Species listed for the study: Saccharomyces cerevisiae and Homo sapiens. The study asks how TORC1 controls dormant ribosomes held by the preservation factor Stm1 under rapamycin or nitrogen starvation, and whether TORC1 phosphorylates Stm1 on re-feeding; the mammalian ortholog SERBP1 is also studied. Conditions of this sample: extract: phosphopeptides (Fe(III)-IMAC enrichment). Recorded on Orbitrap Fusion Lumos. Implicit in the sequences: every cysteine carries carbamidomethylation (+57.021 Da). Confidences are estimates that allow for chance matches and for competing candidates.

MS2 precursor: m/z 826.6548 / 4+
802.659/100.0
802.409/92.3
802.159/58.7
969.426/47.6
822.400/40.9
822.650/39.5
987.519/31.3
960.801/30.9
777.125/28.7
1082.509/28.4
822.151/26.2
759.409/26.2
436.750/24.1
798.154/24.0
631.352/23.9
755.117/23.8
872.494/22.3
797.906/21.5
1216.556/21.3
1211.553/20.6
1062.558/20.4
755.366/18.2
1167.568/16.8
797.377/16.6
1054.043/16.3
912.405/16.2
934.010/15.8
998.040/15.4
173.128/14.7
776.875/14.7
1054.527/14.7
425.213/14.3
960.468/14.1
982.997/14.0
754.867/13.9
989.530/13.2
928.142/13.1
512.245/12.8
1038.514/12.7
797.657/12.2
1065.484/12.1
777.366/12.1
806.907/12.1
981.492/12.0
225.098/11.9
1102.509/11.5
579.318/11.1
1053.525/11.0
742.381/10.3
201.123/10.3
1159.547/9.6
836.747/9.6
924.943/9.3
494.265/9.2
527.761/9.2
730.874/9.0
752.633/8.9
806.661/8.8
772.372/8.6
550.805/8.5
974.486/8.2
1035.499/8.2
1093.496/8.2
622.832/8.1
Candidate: SLSHSGLDDGLEQGLNRS[+79.9663]LSGLDLQNQNKK
Confidence in the match: 98%
Not ruled out: -
PTMs: phosphorylation on S18
Elemental formula: C133H224N43O53P
Calculated monoisotopic mass: 3302.5892 Da
Precursor error: +0.3 ppm
Matched intensity: 80%
Bond coverage: 18 of 29
Residues the ladder does not order: S1-L2, G6-D8, G14-L15, N16-L19, N26-K30
Annotation:
802.66: precursor-H3PO4(4+) iso2
802.41: precursor-H3PO4(4+) iso1
802.16: precursor-H3PO4(4+)
969.43: b10
822.40: precursor-NH3(4+)
822.65: precursor-NH3(4+) iso1
987.52: y8
960.80: y26(3+) iso1
1082.51: b11
822.15: precursor-H2O(4+)
759.41: y6
436.75: y7(2+)
631.35: y5
755.12: y27(4+) iso1
872.49: y7
1216.56: b23(2+)
1211.55: b12
1062.56: y19-H3PO4(2+)
755.37: b15(2+)
1167.57: b23-H3PO4(2+)
797.38: b8
912.41: b9
934.01: y17-H3PO4(2+)
998.04: y18-H3PO4(2+)
173.13: a2
1054.53: a11
425.21: b4
960.47: y26(3+)
983.00: y17(2+)
754.87: y27(4+)
512.25: b5
1038.51: y18-NH3(2+)
1065.48: b20-NH3(2+)
981.49: b19-H3PO4(2+)
225.10: SH internal
1102.51: b21(2+)
579.32: y10(2+)
742.38: y6-NH3
201.12: b2
924.94: b18-H3PO4(2+)
494.27: y8(2+)
550.81: y9(2+)
974.49: y17-NH3(2+)
1093.50: b21-H2O(2+)
622.83: y11(2+)